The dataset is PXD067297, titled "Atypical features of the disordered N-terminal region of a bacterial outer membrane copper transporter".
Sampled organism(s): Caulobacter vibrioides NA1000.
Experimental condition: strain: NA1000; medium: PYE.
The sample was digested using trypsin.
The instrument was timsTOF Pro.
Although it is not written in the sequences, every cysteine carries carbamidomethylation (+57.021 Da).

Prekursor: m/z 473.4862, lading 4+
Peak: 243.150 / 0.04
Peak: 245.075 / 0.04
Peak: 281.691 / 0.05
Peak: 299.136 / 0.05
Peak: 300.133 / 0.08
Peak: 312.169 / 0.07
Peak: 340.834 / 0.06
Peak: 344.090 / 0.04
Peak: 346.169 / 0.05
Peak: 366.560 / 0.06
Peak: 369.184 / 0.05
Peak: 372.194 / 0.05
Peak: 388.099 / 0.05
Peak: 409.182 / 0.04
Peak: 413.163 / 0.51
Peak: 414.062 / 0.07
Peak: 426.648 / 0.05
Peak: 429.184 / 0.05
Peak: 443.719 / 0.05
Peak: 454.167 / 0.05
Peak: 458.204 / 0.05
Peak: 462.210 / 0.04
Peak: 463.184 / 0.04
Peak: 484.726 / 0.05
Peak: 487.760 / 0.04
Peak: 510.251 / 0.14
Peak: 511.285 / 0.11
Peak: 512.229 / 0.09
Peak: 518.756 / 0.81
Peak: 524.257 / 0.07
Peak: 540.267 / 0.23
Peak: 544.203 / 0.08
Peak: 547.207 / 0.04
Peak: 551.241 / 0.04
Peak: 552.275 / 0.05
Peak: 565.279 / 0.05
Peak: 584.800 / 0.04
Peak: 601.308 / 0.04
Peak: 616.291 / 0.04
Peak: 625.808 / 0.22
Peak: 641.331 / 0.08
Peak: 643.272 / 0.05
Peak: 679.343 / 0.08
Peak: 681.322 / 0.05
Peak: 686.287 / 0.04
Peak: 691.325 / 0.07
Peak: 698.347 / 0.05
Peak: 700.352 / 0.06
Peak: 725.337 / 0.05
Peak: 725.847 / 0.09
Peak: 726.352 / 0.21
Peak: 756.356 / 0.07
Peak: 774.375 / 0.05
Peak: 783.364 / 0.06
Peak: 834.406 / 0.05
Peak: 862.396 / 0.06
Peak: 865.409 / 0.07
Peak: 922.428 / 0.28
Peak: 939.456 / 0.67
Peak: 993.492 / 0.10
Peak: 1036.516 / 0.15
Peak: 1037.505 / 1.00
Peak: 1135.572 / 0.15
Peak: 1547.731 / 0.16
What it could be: {"IVMPAEDVPGGERPMHR": "90%"}
Mods: none; Molecular formula: C80H131N25O24S2; Precursor mass error: -4.4 ppm; Cleavages seen: 7 of 16; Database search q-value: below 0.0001; Precursor neutral mass: 1889.916 Da; Order not shown by the fragments: I1-M3, A5-E6, G10-R13, P14-R17
Identified fragments: 245.075 (internal ED), 346.169 (y9+++), 413.163 (internal PAED), 510.251 (y9-NH3++), 512.229 (internal PAEDV), 518.756 (y9++), 540.267 (y4+), 625.808 (y11++), 641.331 (b6+), 679.343 (y5-NH3+), 681.322 (y12-H2O++), 725.847 (y13++), 756.356 (b7+), 774.375 (y14++), 865.409 (y7-NH3+), 922.428 (y8-NH3+), 939.456 (y8+), 1036.516 (y9+), 1135.572 (y10+), 1547.731 (y14+)